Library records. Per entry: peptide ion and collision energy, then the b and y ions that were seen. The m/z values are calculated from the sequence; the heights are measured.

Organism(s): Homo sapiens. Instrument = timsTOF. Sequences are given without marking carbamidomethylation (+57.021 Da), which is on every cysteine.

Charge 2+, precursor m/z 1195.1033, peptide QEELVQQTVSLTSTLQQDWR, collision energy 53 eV
855.42, 100.0 (b(7))
500.24, 92.8 (b(4))
387.15, 77.3 (b(3))
599.30, 68.0 (b(5))
1134.55, 62.9 (y(9))
1334.67, 56.7 (y(11))
1247.64, 53.6 (y(10))
1033.51, 50.5 (y(8))
727.36, 47.4 (b(6))
604.28, 42.3 (y(4))
946.47, 39.2 (y(7))
956.47, 25.8 (b(8))
1142.57, 9.3 (b(10))

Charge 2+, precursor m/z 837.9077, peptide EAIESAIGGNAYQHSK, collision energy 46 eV
961.45, 100.0 (y(9))
662.33, 57.7 (y(5))
499.26, 56.9 (y(4))
601.28, 51.6 (b(6))
1074.53, 39.4 (y(10))
314.17, 36.6 (b(3))
1145.57, 30.1 (y(11))
904.43, 29.7 (y(8))
733.36, 28.1 (y(6))
771.39, 26.0 (b(8))
847.41, 23.6 (y(7))
371.20, 18.3 (y(3))
714.37, 18.3 (b(7))
1232.60, 18.3 (y(12))
1361.64, 14.2 (y(13))
530.25, 11.0 (b(5))
828.41, 10.2 (b(9))
443.21, 7.3 (b(4))

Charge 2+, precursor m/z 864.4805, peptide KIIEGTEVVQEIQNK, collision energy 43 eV
858.47, 100.0 (y(7))
969.56, 76.7 (b(9))
484.31, 73.8 (b(4))
1086.58, 69.9 (y(9))
502.30, 67.0 (y(4))
631.34, 61.2 (y(5))
1244.65, 44.7 (y(11))
1097.62, 41.7 (b(10))
541.33, 40.8 (b(5))
759.40, 35.9 (y(6))
957.54, 34.0 (y(8))
870.49, 33.0 (b(8))
771.42, 32.0 (b(7))
1467.81, 30.1 (b(13))
389.21, 22.3 (y(3))
642.38, 20.4 (b(6))
1339.75, 10.7 (b(12))

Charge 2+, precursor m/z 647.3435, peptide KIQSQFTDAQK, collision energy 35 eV
837.41, 100.0 (y(7))
924.44, 88.5 (y(8))
1019.52, 71.3 (b(9))
585.34, 65.6 (b(5))
457.28, 60.6 (b(4))
1147.57, 59.0 (b(10))
948.48, 55.8 (b(8))
1052.50, 38.5 (y(9))
709.35, 32.0 (y(6))
346.21, 9.8 (y(3))

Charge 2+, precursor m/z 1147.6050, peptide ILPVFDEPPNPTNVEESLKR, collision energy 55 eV
423.30, 100.0 (b(4))
814.43, 69.2 (b(7))
503.33, 53.9 (y(4))
685.39, 52.9 (b(6))
974.53, 47.1 (y(8))
1480.78, 45.2 (y(13))
570.36, 44.2 (b(5))
1533.79, 39.4 (b(14))
1172.63, 20.2 (y(10))
761.42, 19.2 (y(6))

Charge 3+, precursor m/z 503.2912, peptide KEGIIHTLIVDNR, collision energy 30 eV
541.33, 100.0 (b(5))
616.34, 67.9 (y(5))
729.43, 63.2 (y(6))
365.22, 50.2 (y(6)(2+))
390.22, 50.2 (b(7)(2+))
625.86, 44.7 (y(11)(2+))
484.27, 42.8 (y(8)(2+))
503.26, 39.5 (y(4))
289.16, 39.1 (y(2))
690.39, 36.3 (y(12)(2+))
830.47, 34.4 (y(7))
967.53, 34.0 (y(8))
667.38, 32.1 (b(12)(2+))
892.53, 27.9 (b(8))
503.31, 24.2 (b(9)(2+))
779.44, 20.0 (b(7))

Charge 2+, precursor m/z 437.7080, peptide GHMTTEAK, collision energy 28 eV
680.33, 100.0 (y(6))
528.22, 72.6 (b(5))
657.27, 69.0 (b(6))
549.29, 60.7 (y(5))
448.24, 15.5 (y(4))

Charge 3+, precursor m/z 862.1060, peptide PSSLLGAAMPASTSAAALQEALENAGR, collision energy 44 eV
417.22, 100.0 (y(4))
626.35, 83.3 (b(7))
987.49, 81.4 (y(9))
1313.68, 71.8 (y(13))
546.26, 68.6 (y(5))
730.38, 61.5 (y(7))
498.29, 55.1 (b(5))
878.94, 52.6 (y(18)(2+))
657.34, 51.9 (y(13)(2+))
1171.61, 50.6 (y(11))
697.39, 48.1 (b(8))
859.43, 48.1 (y(8))
555.31, 46.8 (b(6))
1200.61, 46.8 (y(25)(2+))
830.42, 39.7 (y(17)(2+))
828.43, 38.5 (b(9))
996.52, 37.2 (b(11))
430.22, 32.1 (y(8)(2+))
385.21, 31.4 (b(4))
944.47, 30.8 (y(19)(2+))
1100.55, 30.1 (y(23)(2+))
659.35, 29.5 (y(6))
1100.57, 29.5 (y(10))
1184.60, 28.2 (b(13))
751.38, 22.4 (y(15)(2+))
1083.55, 7.7 (b(12))